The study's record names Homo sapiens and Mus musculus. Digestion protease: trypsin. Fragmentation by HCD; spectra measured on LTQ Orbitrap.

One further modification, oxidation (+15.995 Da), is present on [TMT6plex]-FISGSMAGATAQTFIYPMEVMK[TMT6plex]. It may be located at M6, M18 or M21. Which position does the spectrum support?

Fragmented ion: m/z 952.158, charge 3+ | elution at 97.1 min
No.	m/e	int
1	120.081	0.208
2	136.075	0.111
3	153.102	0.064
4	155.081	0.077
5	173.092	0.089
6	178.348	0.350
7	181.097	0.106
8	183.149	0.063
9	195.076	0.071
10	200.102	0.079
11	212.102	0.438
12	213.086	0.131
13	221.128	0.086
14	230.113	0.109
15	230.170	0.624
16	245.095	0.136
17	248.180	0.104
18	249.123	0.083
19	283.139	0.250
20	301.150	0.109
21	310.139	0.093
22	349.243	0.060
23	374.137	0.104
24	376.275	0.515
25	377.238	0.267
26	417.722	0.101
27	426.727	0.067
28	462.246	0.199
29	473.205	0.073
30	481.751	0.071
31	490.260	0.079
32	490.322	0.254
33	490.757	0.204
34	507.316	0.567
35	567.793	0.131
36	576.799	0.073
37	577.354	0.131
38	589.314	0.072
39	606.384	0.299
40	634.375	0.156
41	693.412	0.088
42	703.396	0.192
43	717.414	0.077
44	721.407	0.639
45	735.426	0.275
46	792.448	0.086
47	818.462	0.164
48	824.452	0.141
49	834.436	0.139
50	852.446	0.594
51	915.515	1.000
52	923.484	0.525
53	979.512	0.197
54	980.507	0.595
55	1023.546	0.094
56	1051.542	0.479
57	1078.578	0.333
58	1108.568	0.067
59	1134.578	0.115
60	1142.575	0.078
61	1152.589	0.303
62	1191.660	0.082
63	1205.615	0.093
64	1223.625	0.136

The modification is assigned to M18: [TMT6plex]-FISGSMAGATAQTFIYPM[Oxidation]EVMK[TMT6plex]. Modification at M18 explains y2 at 507.316, y3 at 606.384 and y4 at 735.426; modification at M21 does not. The assignment to M18 agrees with b6 at 852.446, b7 at 923.484 and b8 at 980.507, while the assignment to M6 does not.

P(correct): 0.99
Assignments:
| m/z | ion |
|---|---|
| 120.08 | imm F |
| 136.08 | imm Y |
| 155.08 | internal AT-H2O |
| 173.09 | internal AT |
| 200.10 | internal AQ |
| 212.10 | internal QT-H2O |
| 221.13 | internal TF-CO |
| 230.11 | internal QT |
| 230.17 | tag ion |
| 245.10 | internal PM[Oxidation] |
| 249.12 | internal TF |
| 283.14 | internal TAQ-H2O |
| 301.15 | internal TAQ |
| 349.24 | a1 |
| 374.14 | internal PM[Oxidation]E |
| 376.28 | y1 |
| 377.24 | b1 |
| 473.21 | internal PM[Oxidation]EV |
| 481.75 | y6-NH3++ |
| 490.26 | y6++ |
| 490.32 | b2 |
| 507.32 | y2 |
| 577.35 | b3 |
| 606.38 | y3 |
| 634.38 | b4 |
| 693.41 | a5 |
| 703.40 | b5-H2O |
| 717.41 | y4-H2O |
| 721.41 | b5 |
| 735.43 | y4 |
| 818.46 | y5-CH4SO |
| 824.45 | a6 |
| 834.44 | b6-H2O |
| 852.45 | b6 |
| 915.52 | y6-CH4SO |
| 923.48 | b7 |
| 979.51 | y6 |
| 980.51 | b8 |
| 1023.55 | a9 |
| 1051.54 | b9 |
| 1078.58 | y7-CH4SO |
| 1134.58 | b10-H2O |
| 1142.58 | y7 |
| 1152.59 | b10 |
| 1191.66 | y8-CH4SO |
| 1205.62 | b11-H2O |
| 1223.63 | b11 |